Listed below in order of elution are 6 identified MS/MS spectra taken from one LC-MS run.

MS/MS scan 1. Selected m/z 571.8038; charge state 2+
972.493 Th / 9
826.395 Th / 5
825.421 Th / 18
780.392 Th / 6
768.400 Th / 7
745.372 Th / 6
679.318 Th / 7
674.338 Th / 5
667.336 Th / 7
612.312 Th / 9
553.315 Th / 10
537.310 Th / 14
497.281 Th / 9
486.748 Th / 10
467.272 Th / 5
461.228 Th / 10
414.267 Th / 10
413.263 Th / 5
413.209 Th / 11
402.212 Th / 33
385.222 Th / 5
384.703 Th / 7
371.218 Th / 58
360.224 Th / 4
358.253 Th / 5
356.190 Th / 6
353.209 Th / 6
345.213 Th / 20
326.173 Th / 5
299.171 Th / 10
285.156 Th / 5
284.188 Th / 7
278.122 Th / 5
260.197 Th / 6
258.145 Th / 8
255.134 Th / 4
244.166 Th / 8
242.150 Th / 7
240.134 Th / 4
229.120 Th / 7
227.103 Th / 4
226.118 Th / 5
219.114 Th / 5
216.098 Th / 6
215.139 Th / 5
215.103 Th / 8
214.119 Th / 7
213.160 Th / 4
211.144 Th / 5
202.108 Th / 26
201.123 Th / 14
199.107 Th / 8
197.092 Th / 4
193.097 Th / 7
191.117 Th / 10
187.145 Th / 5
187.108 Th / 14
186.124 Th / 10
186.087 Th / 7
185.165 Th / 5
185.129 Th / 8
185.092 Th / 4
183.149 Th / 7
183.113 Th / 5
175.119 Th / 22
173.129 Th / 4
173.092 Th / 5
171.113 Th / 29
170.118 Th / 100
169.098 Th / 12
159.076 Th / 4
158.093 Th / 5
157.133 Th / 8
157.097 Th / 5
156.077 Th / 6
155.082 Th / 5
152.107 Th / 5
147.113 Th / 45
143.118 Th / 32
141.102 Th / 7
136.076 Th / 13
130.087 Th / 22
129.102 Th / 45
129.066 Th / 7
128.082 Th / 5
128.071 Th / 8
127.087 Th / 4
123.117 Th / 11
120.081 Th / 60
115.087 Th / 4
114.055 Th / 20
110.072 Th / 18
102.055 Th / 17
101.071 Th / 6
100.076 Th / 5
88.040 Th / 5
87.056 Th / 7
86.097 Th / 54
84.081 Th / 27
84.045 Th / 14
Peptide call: VAFGGVDHNVK
Match confidence: high
Modified residues: none | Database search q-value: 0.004
Peak assignments: immonium K-NH3 at 84.081 | immonium N at 87.056 | immonium D at 88.040 | immonium H at 110.072 | immonium F at 120.081 | y1-H2O at 129.102 | y1-NH3 at 130.087 | a2 at 143.118 | y1 at 147.113 | b2 at 171.113 | internal GGV at 214.119 | y6++ at 356.190 | y3 at 360.224 | y7++ at 384.703 | y8++ at 413.209 | y9++ at 486.748 | y4 at 497.281 | y5 at 612.312 | y7 at 768.400 | y8 at 825.421 | y9 at 972.493

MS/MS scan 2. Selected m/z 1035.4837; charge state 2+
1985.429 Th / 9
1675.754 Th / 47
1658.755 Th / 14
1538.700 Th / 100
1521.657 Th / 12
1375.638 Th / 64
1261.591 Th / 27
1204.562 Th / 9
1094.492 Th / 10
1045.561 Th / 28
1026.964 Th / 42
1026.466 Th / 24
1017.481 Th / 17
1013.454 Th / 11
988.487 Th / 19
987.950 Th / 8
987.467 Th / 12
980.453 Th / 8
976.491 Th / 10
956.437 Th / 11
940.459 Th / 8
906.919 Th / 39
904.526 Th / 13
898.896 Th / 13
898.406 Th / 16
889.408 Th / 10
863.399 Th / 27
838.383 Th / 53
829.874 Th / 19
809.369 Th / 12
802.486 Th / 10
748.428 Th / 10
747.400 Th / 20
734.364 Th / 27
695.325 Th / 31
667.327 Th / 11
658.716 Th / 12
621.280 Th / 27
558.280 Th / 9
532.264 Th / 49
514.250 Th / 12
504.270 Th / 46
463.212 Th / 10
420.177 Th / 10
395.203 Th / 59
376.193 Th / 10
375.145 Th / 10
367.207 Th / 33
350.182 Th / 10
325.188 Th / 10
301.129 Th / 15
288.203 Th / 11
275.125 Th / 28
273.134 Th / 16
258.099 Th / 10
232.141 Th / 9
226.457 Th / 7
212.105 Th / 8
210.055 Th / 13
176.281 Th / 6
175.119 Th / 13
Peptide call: TGVHHYNGNNIELGTAC[Carbamidomethyl]GR
Match confidence: high
Modified residues: carbamidomethylation on C17 | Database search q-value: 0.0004
Peak assignments: y1 at 175.119 | y2 at 232.141 | internal HY-CO at 273.134 | internal HH at 275.125 | internal HY at 301.129 | a4 at 367.207 | y3-NH3 at 375.145 | b4 at 395.203 | y4 at 463.212 | a5 at 504.270 | b5-H2O at 514.250 | b5 at 532.264 | y6 at 621.280 | a6 at 667.327 | b6 at 695.325 | y7 at 734.364 | b7 at 809.369 | y15-NH3++ at 829.874 | y15++ at 838.383 | y8 at 863.399 | y16-NH3++ at 898.406 | y16++ at 906.919 | y17++ at 956.437 | y9 at 976.491 | prec-H2O++ at 1026.466 | prec-NH3++ at 1026.964 | b10 at 1094.492 | y11 at 1204.562 | y12 at 1261.591 | y13 at 1375.638 | y14-NH3 at 1521.657 | y14 at 1538.700 | y15-NH3 at 1658.755 | y15 at 1675.754

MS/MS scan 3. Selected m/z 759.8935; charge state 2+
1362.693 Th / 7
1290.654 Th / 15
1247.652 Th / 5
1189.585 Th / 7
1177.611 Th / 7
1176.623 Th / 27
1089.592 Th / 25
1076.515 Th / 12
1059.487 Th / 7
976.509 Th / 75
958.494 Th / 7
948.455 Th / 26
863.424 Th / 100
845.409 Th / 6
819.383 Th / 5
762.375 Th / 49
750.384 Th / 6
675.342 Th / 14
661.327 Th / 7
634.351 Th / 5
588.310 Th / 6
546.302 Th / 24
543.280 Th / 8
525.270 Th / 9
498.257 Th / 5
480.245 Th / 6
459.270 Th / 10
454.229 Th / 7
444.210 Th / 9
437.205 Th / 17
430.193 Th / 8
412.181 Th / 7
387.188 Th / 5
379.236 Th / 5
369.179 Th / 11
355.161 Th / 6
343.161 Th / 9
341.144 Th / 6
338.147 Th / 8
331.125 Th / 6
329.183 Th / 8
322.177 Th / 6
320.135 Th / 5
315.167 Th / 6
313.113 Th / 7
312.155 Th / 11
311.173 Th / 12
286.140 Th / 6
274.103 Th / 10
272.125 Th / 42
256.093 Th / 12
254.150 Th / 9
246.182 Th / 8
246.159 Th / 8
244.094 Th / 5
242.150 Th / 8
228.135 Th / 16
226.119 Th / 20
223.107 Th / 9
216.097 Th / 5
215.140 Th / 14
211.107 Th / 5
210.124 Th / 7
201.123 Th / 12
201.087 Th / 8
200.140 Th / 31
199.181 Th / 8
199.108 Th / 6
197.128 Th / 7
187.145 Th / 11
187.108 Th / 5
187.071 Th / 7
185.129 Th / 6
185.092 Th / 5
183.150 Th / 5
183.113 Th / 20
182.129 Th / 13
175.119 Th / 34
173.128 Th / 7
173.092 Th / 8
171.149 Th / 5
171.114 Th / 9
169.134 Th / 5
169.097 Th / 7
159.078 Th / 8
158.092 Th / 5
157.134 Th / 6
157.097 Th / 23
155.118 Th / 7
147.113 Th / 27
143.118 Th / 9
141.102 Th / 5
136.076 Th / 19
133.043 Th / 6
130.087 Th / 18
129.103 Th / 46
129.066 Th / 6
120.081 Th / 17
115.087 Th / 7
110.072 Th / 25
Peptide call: GVDASLITSSENVAR
Match confidence: high
Modified residues: none | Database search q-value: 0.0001
Peak assignments: a2 at 129.103 | internal VA-CO at 143.118 | b2 at 157.097 | y1-NH3 at 158.092 | internal AS at 159.078 | internal VA at 171.114 | internal SL-CO at 173.128 | y1 at 175.119 | internal SL-H2O at 183.113 | internal DA at 187.071 | internal IT-CO at 187.145 | internal IT-H2O at 197.128 | internal SL at 201.123 | internal IT at 215.140 | internal EN-CO at 216.097 | internal EN at 244.094 | y2 at 246.159 | internal DAS-H2O at 256.093 | b3 at 272.125 | internal DAS at 274.103 | internal VDA at 286.140 | internal SEN-H2O at 313.113 | a4 at 315.167 | internal SEN at 331.125 | b4 at 343.161 | internal DASL at 387.188 | b5-H2O at 412.181 | b5 at 430.193 | y4 at 459.270 | y9-NH3++ at 480.245 | b6-H2O at 525.270 | b6 at 543.280 | y5 at 588.310 | y6 at 675.342 | y7 at 762.375 | y8-H2O at 845.409 | y8 at 863.424 | y9-H2O at 958.494 | y9 at 976.509 | y10 at 1089.592 | y11 at 1176.623 | y12 at 1247.652 | y13 at 1362.693

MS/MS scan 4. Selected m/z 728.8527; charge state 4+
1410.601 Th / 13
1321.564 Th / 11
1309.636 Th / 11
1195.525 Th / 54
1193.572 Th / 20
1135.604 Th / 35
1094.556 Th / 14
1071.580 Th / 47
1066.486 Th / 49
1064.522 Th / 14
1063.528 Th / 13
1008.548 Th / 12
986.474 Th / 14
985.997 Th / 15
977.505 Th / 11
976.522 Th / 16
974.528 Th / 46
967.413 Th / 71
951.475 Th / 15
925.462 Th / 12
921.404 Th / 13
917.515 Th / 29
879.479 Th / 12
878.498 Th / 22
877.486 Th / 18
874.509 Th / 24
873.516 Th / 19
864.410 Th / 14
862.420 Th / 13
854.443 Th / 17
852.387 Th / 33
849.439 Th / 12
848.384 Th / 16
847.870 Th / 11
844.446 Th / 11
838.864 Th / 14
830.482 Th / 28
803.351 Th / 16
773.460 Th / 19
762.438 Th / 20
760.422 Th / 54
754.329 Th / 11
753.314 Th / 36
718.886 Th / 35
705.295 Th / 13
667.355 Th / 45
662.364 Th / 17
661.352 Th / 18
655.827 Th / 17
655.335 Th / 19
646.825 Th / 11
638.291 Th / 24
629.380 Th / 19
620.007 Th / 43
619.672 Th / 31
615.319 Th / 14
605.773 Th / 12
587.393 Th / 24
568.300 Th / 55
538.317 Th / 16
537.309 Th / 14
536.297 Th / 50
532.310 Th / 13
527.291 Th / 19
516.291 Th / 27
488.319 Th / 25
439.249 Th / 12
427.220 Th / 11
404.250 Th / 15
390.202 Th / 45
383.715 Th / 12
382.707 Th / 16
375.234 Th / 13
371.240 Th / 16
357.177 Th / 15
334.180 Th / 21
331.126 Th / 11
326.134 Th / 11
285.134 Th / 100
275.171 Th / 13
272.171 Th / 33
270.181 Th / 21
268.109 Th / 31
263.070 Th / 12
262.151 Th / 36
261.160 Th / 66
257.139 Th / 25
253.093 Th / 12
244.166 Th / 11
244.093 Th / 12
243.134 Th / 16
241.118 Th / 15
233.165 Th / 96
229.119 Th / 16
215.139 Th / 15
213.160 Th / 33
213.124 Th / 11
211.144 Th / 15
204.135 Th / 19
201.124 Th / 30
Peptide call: FHPEDTHMYHGGITAFPGSGGEVLSLR
Match confidence: fairly high
Modified residues: none | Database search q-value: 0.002
Peak assignments: internal GGE at 244.093 | a2 at 257.139 | b2 at 285.134 | internal SGGE at 331.126 | y3 at 375.234 | y4 at 488.319 | y11-H2O++ at 527.291 | y11++ at 536.297 | y5 at 587.393 | b12++ at 705.295 | y7 at 773.460 | b14-H2O++ at 803.351 | y8 at 830.482 | b15-H2O++ at 838.864 | b15++ at 847.870 | y9 at 917.515 | b16++ at 921.404 | y10 at 974.528 | y11 at 1071.580

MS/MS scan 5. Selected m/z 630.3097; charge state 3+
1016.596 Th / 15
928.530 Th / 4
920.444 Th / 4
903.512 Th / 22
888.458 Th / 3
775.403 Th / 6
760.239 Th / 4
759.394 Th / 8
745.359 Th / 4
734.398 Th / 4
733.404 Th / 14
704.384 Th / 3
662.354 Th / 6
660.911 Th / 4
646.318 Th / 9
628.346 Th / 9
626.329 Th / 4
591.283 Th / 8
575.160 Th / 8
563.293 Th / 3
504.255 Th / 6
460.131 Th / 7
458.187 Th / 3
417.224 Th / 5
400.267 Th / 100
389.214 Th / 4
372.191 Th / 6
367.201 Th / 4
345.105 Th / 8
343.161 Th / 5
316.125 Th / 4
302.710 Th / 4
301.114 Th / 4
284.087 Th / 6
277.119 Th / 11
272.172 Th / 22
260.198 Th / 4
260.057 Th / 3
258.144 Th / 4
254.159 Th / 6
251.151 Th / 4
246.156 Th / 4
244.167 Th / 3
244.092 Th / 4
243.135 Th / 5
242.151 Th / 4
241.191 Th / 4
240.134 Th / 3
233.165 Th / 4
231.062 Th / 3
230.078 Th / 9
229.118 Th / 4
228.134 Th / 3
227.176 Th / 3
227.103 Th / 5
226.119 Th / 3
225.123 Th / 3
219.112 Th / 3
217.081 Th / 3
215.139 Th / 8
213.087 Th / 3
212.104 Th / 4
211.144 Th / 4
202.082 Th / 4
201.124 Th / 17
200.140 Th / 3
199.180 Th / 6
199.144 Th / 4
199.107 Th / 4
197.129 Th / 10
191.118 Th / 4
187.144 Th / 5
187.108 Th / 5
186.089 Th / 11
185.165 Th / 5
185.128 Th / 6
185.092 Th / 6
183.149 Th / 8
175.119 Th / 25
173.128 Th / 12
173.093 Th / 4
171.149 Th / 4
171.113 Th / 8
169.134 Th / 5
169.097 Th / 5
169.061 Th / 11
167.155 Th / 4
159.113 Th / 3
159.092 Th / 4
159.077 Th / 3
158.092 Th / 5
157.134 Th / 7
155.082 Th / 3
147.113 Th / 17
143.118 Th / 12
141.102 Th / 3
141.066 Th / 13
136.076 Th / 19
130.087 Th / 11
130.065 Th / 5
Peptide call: ANDDDNDIIGIAFDPRK
Match confidence: high
Modified residues: none | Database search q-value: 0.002
Peak assignments: y1-NH3 at 130.087 | y1 at 147.113 | a2 at 158.092 | b2-NH3 at 169.061 | b2 at 186.089 | internal GIA at 242.151 | b3-NH3 at 284.087 | b3 at 301.114 | internal NDI at 343.161 | internal NDD at 345.105 | y6++ at 367.201 | y3 at 400.267 | internal DNDI at 458.187 | internal NDDD at 460.131 | y5 at 662.354 | y6 at 733.404 | b7 at 760.239 | y8 at 903.512 | y9 at 1016.596

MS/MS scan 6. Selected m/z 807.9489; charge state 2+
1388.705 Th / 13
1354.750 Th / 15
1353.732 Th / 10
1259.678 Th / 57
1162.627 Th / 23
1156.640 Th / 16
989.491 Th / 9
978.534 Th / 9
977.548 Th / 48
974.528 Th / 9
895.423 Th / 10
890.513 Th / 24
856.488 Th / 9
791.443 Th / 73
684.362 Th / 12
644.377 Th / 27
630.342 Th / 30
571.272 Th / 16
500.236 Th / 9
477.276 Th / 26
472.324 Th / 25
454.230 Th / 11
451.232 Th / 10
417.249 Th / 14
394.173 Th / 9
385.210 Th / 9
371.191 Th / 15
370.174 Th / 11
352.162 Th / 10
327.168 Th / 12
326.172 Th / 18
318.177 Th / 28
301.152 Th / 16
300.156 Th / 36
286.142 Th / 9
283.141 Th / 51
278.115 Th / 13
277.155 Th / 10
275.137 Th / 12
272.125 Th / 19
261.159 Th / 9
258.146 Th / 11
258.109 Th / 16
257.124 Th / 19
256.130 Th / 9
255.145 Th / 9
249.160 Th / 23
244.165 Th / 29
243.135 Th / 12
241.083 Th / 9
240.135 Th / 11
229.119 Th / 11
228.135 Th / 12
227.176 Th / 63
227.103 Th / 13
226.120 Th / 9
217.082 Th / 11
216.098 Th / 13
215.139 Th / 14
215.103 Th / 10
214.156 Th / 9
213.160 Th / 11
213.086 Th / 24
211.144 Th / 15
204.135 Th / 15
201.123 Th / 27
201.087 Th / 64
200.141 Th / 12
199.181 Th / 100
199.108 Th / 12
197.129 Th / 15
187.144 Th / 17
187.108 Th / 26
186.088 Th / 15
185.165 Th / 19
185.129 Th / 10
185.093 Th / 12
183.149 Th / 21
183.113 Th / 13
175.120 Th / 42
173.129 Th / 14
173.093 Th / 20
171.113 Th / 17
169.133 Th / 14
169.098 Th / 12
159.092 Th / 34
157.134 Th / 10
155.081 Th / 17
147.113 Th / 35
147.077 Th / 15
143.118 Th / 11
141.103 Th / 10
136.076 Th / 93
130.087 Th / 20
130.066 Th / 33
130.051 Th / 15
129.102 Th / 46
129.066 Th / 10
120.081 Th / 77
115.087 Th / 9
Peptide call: LIEPGQSVFGDVVVR
Match confidence: high
Modified residues: none | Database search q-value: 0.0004
Peak assignments: immonium F at 120.081 | y1 at 175.120 | a2 at 199.181 | b2 at 227.176 | internal GDV at 272.125 | internal PGQ at 283.141 | internal PGQS at 370.174 | internal GDVV at 371.191 | y4 at 472.324 | y12++ at 630.342 | y6 at 644.377 | y7 at 791.443 | y8 at 890.513 | y9 at 977.548 | y11 at 1162.627 | y12 at 1259.678

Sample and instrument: The study's record names Caenorhabditis elegans and Homo sapiens. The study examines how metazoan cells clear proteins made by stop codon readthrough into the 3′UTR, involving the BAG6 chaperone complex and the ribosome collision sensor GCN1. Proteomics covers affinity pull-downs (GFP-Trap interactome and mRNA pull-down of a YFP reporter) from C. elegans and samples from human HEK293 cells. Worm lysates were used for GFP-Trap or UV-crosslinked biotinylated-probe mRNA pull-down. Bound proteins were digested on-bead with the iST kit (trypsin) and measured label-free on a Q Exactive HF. Digestion of the proteins employed trypsin. MS instrument: Q Exactive HF | fragmentation: HCD.